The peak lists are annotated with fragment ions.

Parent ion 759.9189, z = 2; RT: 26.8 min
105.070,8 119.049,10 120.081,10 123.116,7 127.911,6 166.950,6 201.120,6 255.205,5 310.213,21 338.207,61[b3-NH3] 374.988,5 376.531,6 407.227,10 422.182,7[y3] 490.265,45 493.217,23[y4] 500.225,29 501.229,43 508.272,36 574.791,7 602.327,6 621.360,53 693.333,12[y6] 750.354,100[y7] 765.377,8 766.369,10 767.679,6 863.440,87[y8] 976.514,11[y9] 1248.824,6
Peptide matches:
1. QLISTILGSIAC(cam)SR	90%
Formula: C64H115N19O21S
Theoretical neutral mass: 1517.8236 Da
Precursor error: -0.2 ppm
Precursor neutral mass: 1517.823 Da

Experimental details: Organisms in this study: Dictyostelium discoideum and Salmonella enterica subsp. enterica serovar Typhimurium str. 14028S. Digestion enzyme: trypsin. Fragmentation by HCD; spectra measured on Q Exactive.